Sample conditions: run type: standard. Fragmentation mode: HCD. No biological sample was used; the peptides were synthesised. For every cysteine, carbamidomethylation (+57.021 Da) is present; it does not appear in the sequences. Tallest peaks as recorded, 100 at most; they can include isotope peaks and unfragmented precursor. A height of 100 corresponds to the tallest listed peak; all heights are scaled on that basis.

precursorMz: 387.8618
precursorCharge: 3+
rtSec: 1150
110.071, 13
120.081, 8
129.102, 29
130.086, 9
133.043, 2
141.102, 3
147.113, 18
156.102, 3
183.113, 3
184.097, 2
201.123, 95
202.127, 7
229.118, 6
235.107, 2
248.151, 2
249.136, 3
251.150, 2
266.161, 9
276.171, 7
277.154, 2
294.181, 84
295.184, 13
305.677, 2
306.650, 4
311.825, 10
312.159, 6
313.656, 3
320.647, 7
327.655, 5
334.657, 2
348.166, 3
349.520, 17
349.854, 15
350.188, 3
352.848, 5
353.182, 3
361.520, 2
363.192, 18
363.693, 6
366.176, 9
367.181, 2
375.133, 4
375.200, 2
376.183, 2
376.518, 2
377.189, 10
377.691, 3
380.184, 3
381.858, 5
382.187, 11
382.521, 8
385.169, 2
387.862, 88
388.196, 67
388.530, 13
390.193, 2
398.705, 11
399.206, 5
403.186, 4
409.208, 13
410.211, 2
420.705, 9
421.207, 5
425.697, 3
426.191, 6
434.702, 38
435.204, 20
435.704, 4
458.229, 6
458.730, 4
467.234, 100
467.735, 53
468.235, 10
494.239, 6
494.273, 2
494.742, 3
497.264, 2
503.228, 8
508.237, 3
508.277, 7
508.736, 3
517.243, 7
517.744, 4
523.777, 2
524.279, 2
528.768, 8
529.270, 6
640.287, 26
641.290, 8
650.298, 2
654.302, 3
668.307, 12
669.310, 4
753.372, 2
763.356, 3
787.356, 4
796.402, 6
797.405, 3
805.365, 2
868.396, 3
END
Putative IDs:
1. DIHKCVDFK 99%
Modified residues: only the fixed ones
Elemental formula: C51H80N14O15S
Error: -1.1 ppm
Observed mass: 1160.564 Da
Stretches of unproven order: none
What each peak is:
* 110.07 = immonium H
* 120.08 = immonium F
* 129.10 = y_1-18
* 130.09 = y_1-17
* 133.04 = immonium C(cam)
* 147.11 = y_1
* 201.12 = a_2
* 202.13 = a_2 isotope
* 229.12 = b_2
* 251.15 = internal IH
* 266.16 = internal HK
* 276.17 = y_2-18
* 277.15 = y_2-17
* 294.18 = y_2
* 295.18 = y_2 isotope
* 311.83 = y_7^3+
* 312.16 = y_7^3+ isotope
* 327.66 = b_5^2+
* 334.66 = y_5^2+
* 348.17 = b_3-18
* 349.52 = y_8^3+
* 349.85 = y_8^3+ isotope
* 350.19 = y_8^3+ 2nd isotope
* 366.18 = b_3
* 367.18 = b_3 isotope
* 375.13 = internal CVD
* 377.19 = b_6^2+
* 377.69 = b_6^2+ isotope
* 381.86 = p-18^3+
* 382.19 = p-17^3+
* 382.52 = p-17^3+ isotope
* 387.86 = p^3+
* 388.20 = p^3+ isotope
* 388.53 = p^3+ 2nd isotope
* 390.19 = y_6-17^2+
* 398.71 = y_6^2+
* 399.21 = y_6^2+ isotope
* 409.21 = y_3
* 410.21 = y_3 isotope
* 425.70 = b_7-18^2+
* 426.19 = b_7-17^2+
* 434.70 = b_7^2+
* 435.20 = b_7^2+ isotope
* 435.70 = b_7^2+ 2nd isotope
* 458.23 = y_7-18^2+
* 458.73 = y_7-18^2+ isotope
* 467.23 = y_7^2+
* 467.74 = y_7^2+ isotope
* 468.24 = y_7^2+ 2nd isotope
* 494.27 = b_4
* 503.23 = internal KCVD
* 508.24 = b_8^2+
* 508.28 = y_4
* 508.74 = b_8^2+ isotope
* 523.78 = y_8^2+
* 524.28 = y_8^2+ isotope
* 650.30 = y_5-18
* 654.30 = b_5
* 668.31 = y_5
* 669.31 = y_5 isotope
* 753.37 = b_6
* 796.40 = y_6
* 797.41 = y_6 isotope
* 868.40 = b_7